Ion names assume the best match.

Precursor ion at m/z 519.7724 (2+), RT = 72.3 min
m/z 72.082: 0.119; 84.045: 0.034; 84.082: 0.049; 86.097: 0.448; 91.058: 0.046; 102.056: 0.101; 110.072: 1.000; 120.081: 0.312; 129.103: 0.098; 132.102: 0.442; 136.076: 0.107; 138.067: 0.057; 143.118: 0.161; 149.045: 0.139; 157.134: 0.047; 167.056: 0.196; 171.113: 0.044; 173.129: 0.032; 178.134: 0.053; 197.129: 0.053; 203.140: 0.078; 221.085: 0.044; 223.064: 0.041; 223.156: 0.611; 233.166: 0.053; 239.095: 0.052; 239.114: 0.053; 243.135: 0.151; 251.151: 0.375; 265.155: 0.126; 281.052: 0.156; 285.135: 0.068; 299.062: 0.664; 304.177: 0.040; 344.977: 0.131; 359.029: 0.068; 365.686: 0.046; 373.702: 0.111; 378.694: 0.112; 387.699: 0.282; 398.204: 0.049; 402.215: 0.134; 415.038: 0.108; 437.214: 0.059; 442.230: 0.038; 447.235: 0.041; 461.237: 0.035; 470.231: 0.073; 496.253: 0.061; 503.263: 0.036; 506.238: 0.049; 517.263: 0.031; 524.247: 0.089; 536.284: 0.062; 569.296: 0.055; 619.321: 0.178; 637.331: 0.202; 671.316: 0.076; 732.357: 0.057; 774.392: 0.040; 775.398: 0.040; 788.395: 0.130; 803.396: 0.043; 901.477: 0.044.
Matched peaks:
* 72.082 = imm V
* 86.097 = imm L/I
* 110.072 = imm H
* 120.081 = imm F
* 223.156 = a2
* 239.114 = internal-TH
* 251.151 = b2
* 265.155 = y2
* 285.135 = internal-HF
* 304.177 = b3-H2O
* 378.694 = b7-H2O++
* 387.699 = b7++
* 402.215 = y3
* 437.214 = b4
* 461.237 = b8++
* 503.263 = y4
* 536.284 = b5
* 619.321 = b6-H2O
* 637.331 = b6
* 774.392 = b7
* 775.398 = b7 iso1
* 788.395 = y7
* 901.477 = y8
Candidates:
1) HIADVTHFV (near certain)
Modifications: none | Elemental formula: C48H71N13O13 | Precursor mass error: +0.8 ppm | Explained intensity: 53% | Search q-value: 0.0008 | From protein: DIS3-like exonuclease 1 (DIS3L, Q8TF46) | Position in protein: 504-512 | Species: Homo sapiens | Precursor neutral mass: 1037.530 Da

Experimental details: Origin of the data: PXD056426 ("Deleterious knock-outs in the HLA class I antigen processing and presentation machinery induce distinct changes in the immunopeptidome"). Source organism: Homo sapiens. Sample details: strain: HAP1; material: cultured cells; extract: HLA class I immunopeptides (W6/32 immunoprecipitation). These peptides were analyzed without prior protease digestion. Precursors were fragmented using HCD; instrument: Q Exactive HF.